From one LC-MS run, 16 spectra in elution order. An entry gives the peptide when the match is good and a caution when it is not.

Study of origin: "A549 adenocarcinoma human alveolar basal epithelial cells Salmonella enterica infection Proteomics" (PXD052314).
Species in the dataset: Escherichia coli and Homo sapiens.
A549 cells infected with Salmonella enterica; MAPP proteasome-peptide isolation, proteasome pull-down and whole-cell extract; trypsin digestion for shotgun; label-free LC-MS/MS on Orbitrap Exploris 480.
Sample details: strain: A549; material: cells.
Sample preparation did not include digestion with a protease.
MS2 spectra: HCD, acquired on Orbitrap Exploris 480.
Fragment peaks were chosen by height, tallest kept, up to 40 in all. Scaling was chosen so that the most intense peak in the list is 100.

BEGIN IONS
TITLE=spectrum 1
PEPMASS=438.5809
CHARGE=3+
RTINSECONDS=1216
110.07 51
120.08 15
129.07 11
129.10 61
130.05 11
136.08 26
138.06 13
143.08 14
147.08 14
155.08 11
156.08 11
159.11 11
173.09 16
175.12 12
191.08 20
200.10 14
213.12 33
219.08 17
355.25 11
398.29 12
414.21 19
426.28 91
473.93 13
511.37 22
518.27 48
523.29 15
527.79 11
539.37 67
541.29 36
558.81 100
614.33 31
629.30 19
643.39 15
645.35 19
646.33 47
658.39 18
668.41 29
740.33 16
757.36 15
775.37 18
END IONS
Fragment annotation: y1 +Q = 147.08 | y4 +SRQ = 518.27 | y5 +Q = 646.33 | y6 +E = 775.37 | b3 +RVV = 355.25 | b4 +A = 426.28 | b5 +L = 539.37 | b6 +E = 668.41 | y1-H2O = 129.07 | y1-NH3 = 130.05 | y3-NH3 = 414.21 | y5-NH3 = 629.30 | y6-H2O = 757.36 | b2-NH3++ = 120.08 | a5 = 511.37
Possible identities:
1) RVVALEQSRQQ, almost certain
Modified residues: none | Elemental formula: C54H96N20O18 | Cleavages seen: 6 of 10 | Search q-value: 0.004

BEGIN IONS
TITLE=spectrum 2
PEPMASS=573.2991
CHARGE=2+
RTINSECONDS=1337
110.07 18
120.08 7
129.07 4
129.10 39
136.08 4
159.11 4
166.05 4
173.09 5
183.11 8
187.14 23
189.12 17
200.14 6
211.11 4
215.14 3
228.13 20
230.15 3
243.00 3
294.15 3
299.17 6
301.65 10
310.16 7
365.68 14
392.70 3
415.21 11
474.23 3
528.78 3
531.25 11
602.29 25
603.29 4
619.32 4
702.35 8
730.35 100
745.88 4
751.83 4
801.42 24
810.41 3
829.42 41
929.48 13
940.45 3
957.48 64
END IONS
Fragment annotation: y2 +VA = 189.12 | b4 = 474.23 | b5 +G = 531.25 | b6 +A = 602.29 | b6++ = 301.65 | b7 +Q = 730.35 | b7++ = 365.68 | b8 +V = 829.42 | b8++ = 415.21 | b9 +Q = 957.48 | b10++ +V = 528.78 | y3-H2O = 299.17 | b9-NH3 = 940.45 | a7 = 702.35 | a8 = 801.42 | a9 = 929.48 | GA internal = 129.07 | QV-CO internal = 200.14 | QV internal = 228.13
Possible identities:
1) RESTGAQVQVA, highly likely
Modified residues: none | Elemental formula: C46H80N16O18 | Cleavages seen: 7 of 10 | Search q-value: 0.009

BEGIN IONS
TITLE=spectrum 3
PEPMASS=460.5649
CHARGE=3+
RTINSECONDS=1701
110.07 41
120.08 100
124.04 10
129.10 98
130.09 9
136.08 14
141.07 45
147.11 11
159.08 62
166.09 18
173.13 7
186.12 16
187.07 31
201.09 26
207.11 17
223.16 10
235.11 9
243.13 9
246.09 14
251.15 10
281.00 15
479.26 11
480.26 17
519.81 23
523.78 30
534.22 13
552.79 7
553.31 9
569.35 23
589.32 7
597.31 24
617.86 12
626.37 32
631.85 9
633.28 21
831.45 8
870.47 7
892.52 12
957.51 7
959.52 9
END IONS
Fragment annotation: y5 = 589.32 | y7 +NK = 831.45 | y9 +GA = 959.52 | y9++ = 480.26 | y10++ +S = 523.78 | y11++ +F = 597.31 | b2 +GE = 187.07 | y2-H2O = 201.09 | a2 = 159.08 | F immonium = 120.08
Possible identities:
1) GEFSGANKEKLEA, highly likely
Modified residues: none | Elemental formula: C59H94N16O22 | Cleavages seen: 5 of 12 | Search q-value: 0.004

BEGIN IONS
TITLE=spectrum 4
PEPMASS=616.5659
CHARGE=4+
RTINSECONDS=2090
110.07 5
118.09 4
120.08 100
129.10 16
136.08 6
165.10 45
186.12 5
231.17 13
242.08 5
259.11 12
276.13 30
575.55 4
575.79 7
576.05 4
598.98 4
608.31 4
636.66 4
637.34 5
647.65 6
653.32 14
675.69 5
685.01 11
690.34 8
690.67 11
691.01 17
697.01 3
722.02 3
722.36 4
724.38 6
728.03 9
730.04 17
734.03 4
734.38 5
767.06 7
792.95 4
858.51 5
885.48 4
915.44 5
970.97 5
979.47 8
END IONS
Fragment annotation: y1 +V = 118.09 | y2 +L = 231.17 | y8 = 858.51 | y15++ = 792.95 | y18+++ +STH = 637.34 | y19+++ +D = 675.69 | y20+++ +Y = 730.04 | b2 +FQ = 276.13 | b2-NH3 = 259.11 | GK internal = 186.12 | H immonium = 110.07 | F immonium = 120.08 | Y immonium = 136.08
Possible identities:
1) FQYDSTHGKFHGTVKAENGKLV, highly likely
Modified residues: none | Elemental formula: C111H167N31O33 | Cleavages seen: 7 of 21 | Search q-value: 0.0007

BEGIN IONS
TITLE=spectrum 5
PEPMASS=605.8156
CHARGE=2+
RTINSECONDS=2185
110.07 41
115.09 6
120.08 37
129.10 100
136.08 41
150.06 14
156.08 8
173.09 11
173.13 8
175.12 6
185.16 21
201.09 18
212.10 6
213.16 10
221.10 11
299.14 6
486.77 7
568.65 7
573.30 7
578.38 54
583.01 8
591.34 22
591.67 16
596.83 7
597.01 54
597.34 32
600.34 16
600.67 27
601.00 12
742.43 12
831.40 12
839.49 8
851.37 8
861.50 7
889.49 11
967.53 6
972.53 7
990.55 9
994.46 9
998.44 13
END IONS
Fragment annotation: y1 +M = 150.06 | y2 +A = 221.10 | b6 = 742.43 | b7 +F = 889.49 | b8 +T = 990.55 | b5-NH3 = 597.34 | b8-H2O = 972.53 | b8-H2O++ = 486.77 | a7 = 861.50 | F immonium = 120.08
Possible identities:
1) KRISEQFTAM, highly likely
Modified residues: none | Elemental formula: C52H87N15O16S | Cleavages seen: 4 of 9 | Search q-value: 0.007

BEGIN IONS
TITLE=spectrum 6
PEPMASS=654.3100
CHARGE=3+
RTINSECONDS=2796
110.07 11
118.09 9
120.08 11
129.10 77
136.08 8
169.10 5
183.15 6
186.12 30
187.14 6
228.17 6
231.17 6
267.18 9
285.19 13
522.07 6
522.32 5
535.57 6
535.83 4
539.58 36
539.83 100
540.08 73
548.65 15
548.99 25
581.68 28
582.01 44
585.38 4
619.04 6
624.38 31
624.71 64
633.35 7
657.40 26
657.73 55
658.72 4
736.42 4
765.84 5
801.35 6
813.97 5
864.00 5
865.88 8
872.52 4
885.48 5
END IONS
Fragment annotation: y1 +V = 118.09 | y2 +L = 231.17 | b15++ = 765.84 | b16++ +A = 801.35 | b17++ +E = 865.88 | H immonium = 110.07 | Y immonium = 136.08
Possible identities:
1) SGAGNNWAKGHYTEGAELV, about even

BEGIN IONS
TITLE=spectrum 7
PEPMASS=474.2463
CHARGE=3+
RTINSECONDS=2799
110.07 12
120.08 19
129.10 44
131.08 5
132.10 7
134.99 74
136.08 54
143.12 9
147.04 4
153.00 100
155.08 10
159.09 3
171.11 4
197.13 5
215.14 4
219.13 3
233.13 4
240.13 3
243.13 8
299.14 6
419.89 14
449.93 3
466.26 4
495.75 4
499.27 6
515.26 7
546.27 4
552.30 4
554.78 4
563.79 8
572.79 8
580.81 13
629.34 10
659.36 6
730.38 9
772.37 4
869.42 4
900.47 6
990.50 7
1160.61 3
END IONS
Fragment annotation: y1 +I = 132.10 | y8 = 990.50 | y8++ = 495.75 | y9++ +I = 552.30 | y10 +G = 1160.61 | y11++ +P = 629.34 | y11+++ = 419.89 | y2-H2O = 243.13 | a2 = 233.13 | Y immonium = 136.08
Possible identities:
1) YPGIADRMQKEI, almost certain
Modified residues: none | Elemental formula: C62H101N17O19S | Cleavages seen: 5 of 11 | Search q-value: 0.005

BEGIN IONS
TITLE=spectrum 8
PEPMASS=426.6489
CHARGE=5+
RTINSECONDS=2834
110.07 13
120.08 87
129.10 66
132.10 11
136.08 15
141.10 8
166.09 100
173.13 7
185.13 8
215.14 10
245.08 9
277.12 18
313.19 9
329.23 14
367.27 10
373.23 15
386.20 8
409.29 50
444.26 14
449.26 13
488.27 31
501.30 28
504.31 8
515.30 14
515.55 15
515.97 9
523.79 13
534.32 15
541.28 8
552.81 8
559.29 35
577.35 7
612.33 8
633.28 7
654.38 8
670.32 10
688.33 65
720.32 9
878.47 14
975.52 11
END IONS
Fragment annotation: y7 = 878.47 | y8 +P = 975.52 | y8++ = 488.27 | y9++ +A = 523.79 | y17+++ = 654.38 | a2 = 141.10 | Y immonium = 136.08
Possible identities:
1) APSTMKIKIIAPPERKYSV, about even

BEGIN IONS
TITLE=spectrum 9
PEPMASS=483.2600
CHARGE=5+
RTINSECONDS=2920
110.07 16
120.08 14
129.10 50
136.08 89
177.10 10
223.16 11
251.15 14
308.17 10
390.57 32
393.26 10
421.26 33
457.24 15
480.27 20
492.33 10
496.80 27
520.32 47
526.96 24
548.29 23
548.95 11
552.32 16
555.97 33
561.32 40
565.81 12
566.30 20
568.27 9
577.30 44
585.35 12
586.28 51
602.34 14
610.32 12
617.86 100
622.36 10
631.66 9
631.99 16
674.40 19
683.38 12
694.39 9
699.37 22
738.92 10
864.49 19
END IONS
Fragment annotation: y9++ = 585.35 | y9+++ = 390.57 | y12+++ +GPD = 480.27 | y14+++ +GM[Oxidation] = 548.29 | y15+++ +S = 577.30 | y16+++ +Y = 631.66 | b2 +HI = 251.15 | b3 +G = 308.17 | b4 +L = 421.26 | b5 +V = 520.32 | b6 +Y = 683.38 | a2 = 223.16 | a4 = 393.26 | a5 = 492.33 | H immonium = 110.07 | Y immonium = 136.08 | y16+++ iso1 = 631.99
Possible identities:
1) HIGLVYSGM[Oxidation]GPDYRVLVHRAR, highly likely
Modified residues: oxidation on M9 | Elemental formula: C107H170N34O28S | Cleavages seen: 8 of 20 | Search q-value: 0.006

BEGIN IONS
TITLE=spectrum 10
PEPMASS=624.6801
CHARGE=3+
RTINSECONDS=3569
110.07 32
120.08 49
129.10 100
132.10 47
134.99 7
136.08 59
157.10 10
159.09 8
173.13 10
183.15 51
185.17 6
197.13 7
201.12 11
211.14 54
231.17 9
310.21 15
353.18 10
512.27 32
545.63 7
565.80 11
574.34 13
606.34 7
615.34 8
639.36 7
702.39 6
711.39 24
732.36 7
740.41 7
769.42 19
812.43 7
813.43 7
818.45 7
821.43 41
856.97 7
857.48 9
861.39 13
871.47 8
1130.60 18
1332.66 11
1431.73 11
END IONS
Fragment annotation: y1 +L = 132.10 | y2 +V = 231.17 | b2 +PL = 211.14 | b3 +V = 310.21 | b5 +SD = 512.27 | b13++ = 711.39 | b15++ +YG = 821.43 | b13-H2O++ = 702.39 | b15-H2O++ = 812.43 | a2 = 183.15 | GV-CO internal = 129.10 | GV internal = 157.10 | Y immonium = 136.08
Possible identities:
1) PLVSDPKRTIAQDYGVL, highly likely
Modified residues: none | Elemental formula: C84H138N22O26 | Cleavages seen: 6 of 16 | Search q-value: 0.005

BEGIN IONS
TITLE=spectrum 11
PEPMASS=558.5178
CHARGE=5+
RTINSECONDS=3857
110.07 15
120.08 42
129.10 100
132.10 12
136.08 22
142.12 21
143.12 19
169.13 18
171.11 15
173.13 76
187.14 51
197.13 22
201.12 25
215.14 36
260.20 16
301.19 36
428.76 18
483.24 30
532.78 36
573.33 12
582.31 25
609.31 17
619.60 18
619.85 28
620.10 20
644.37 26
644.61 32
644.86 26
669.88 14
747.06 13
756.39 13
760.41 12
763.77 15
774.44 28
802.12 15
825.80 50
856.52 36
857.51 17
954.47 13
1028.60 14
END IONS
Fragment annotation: y1 +L = 132.10 | y2 +K = 260.20 | y3++ +L = 187.14 | y7 = 856.52 | y7++ = 428.76 | y9 +AT = 1028.60 | y13++ = 774.44 | y19+++ = 763.77 | y20+++ +D = 802.12 | y21+++ +A = 825.80 | b2 +LT = 215.14 | b12++ = 669.88 | b2-H2O = 197.13 | KAT internal = 301.19 | F immonium = 120.08
Possible identities:
1) LTVADIRKQSEPFFKATPEEKLKL, highly likely
Modified residues: none | Elemental formula: C128H210N32O37 | Cleavages seen: 11 of 23 | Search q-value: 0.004

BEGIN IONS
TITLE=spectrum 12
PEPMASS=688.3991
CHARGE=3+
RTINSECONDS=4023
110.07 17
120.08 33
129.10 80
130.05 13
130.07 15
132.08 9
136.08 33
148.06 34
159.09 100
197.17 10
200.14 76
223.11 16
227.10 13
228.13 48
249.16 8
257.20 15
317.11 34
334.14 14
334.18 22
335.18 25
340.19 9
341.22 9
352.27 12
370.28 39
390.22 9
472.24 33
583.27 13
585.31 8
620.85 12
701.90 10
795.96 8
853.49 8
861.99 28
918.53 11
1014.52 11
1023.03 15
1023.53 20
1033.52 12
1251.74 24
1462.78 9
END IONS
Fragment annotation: y4 = 472.24 | y18++ = 861.99 | y19++ +I = 918.53 | b2 +NI = 228.13 | b3 +I = 341.22 | a2 = 200.14 | IPE internal = 340.19
Possible identities:
1) NIIPASTGAAKAVGKVIPELN, about even

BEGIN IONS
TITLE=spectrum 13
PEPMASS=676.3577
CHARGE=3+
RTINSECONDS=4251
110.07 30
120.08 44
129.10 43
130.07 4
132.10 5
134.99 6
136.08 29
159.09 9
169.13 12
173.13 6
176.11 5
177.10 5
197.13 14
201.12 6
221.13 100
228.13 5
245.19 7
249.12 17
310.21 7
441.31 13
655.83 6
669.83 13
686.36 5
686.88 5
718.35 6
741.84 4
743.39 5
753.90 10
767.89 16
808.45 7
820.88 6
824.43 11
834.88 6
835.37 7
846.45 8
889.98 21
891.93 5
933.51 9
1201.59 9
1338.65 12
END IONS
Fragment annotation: y1 +L = 132.10 | y2 +L = 245.19 | y4 +PV = 441.31 | y8 = 933.51 | y14++ = 808.45 | y15++ +Y = 889.98 | b2 +TF = 249.12 | a2 = 221.13 | PV-CO internal = 169.13 | PV internal = 197.13 | PVL internal = 310.21 | H immonium = 110.07 | F immonium = 120.08 | Y immonium = 136.08
Possible identities:
1) TFYNELRVAPEEHPVLL, highly likely
2) TFYNELRVAPDEHPILL, less likely
More than one sequence is compatible with the scan.
Modified residues: none | Elemental formula: C94H143N23O27 | Cleavages seen: 6 of 16 | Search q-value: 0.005

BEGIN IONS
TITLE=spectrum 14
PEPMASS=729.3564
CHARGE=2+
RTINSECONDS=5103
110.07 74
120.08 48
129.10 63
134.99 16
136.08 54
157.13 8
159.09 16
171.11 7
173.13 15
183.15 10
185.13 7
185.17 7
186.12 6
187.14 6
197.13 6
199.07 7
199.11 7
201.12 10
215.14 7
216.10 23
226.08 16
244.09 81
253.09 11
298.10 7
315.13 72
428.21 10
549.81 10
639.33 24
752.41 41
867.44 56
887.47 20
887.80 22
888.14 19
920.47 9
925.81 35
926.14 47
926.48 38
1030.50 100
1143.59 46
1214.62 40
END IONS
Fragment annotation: y5 = 639.33 | y6 +I = 752.41 | y7 +D = 867.44 | y8 +Y = 1030.50 | y9 +L = 1143.59 | y10 +A = 1214.62 | b2 +NE = 244.09 | b3 +A = 315.13 | b4 +L = 428.21 | y2-H2O = 215.14 | b2-H2O = 226.08 | b3-NH3 = 298.10 | a2 = 216.10 | AL-CO internal = 157.13 | AL internal = 185.13 | F immonium = 120.08 | Y immonium = 136.08
Possible identities:
1) NEALYDICFRTL, almost certain
Modified residues: none | Elemental formula: C65H100N16O20S | Cleavages seen: 6 of 11 | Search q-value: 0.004

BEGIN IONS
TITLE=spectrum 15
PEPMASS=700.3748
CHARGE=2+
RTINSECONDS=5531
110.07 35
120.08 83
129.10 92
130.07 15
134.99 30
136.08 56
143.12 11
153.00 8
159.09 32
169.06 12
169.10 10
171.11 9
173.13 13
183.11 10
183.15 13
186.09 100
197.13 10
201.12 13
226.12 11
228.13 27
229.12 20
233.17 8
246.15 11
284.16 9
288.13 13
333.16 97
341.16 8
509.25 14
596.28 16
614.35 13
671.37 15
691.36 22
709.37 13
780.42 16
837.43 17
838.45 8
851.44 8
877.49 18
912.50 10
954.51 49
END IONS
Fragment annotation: y2 +QV = 246.15 | y6 = 614.35 | y7 +G = 671.37 | y9 +PW = 954.51 | b2 +AN = 186.09 | b3 +F = 333.16 | y2-H2O = 228.13 | y2-NH3 = 229.12 | b2-NH3 = 169.06 | PA internal = 169.10 | SI-CO internal = 173.13 | SI-H2O internal = 183.11 | SI internal = 201.12 | GPA internal = 226.12 | PWG internal = 341.16 | PWGPA internal = 509.25 | F immonium = 120.08 | W immonium = 159.09
Possible identities:
1) ANFIPWGPASIQV, highly likely
Modified residues: none | Elemental formula: C67H98N16O17 | Cleavages seen: 6 of 12 | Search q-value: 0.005

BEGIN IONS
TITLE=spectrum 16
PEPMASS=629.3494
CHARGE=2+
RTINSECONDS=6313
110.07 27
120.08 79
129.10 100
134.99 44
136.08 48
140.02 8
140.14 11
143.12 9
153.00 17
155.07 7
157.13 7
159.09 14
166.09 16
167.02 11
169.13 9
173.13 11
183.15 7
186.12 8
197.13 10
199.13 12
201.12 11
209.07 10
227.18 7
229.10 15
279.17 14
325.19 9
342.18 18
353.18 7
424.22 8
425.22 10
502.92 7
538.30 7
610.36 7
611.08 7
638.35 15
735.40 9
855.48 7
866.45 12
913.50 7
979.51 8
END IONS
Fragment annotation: y1 +F = 166.09 | y2 +I = 279.17 | b7 = 638.35 | b8 +P = 735.40 | b9 +M = 866.45 | b4-H2O = 353.18 | b5-H2O = 424.22 | a7 = 610.36 | PMI internal = 342.18 | PVPM internal = 425.22 | PVPMI internal = 538.30 | F immonium = 120.08
Possible identities:
1) EAGLAPVPMIIF, highly likely
Modified residues: none | Elemental formula: C60H96N12O15S | Cleavages seen: 5 of 11 | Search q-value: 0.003